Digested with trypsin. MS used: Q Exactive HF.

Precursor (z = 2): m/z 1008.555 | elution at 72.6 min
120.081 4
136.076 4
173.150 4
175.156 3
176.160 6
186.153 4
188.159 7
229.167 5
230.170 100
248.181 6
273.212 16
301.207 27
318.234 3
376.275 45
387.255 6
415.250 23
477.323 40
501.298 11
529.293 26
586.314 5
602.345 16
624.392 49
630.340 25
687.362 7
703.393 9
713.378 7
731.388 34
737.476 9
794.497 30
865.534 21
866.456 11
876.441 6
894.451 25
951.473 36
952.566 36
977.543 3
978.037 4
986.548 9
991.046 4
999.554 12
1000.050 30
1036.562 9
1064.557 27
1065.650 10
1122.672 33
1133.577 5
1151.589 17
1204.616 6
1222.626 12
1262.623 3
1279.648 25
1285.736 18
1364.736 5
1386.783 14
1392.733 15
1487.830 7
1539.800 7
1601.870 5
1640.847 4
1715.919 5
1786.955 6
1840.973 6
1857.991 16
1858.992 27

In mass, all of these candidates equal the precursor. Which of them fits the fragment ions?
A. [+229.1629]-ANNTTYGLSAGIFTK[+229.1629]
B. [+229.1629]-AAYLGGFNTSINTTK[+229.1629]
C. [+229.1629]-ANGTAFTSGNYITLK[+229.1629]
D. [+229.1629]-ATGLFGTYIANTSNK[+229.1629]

Option A.

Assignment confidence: 0.99
Peaks accounted for: 230.170 -> whole tag, 624.392 -> y3+, 376.275 -> y1+, 477.323 -> y2+, 952.566 -> y7+, 951.473 -> b7+, 731.388 -> b5+, 1122.672 -> y9+, 794.497 -> y5+, 1000.050 -> prec-NH3++, 301.207 -> b1+, 1064.557 -> b8+, 529.293 -> b3+, 630.340 -> b4+, 894.451 -> b6+, 1279.648 -> b11+, 415.250 -> b2+, 865.534 -> y6+, 1285.736 -> y10+, 1151.589 -> b9+, 273.212 -> a1+, 602.345 -> a4+, 1392.733 -> b12+, 1386.783 -> y11+, 999.554 -> prec-H2O++, 1222.626 -> b10+, 866.456 -> a6+, 501.298 -> a3+, 1065.650 -> y8+, 1036.562 -> a8+, 703.393 -> a5+, 737.476 -> y4+, 1487.830 -> y12+, 1539.800 -> b13+, 713.378 -> b5-H2O+, 1204.616 -> b10-H2O+, 387.255 -> a2+, 876.441 -> b6-H2O+, 1601.870 -> y13+, 1715.919 -> y14+, 1364.736 -> a12+, 1133.577 -> b9-H2O+, 136.076 -> Imm-Y, 120.081 -> Imm-F, 1640.847 -> b14+, 1262.623 -> b11-NH3+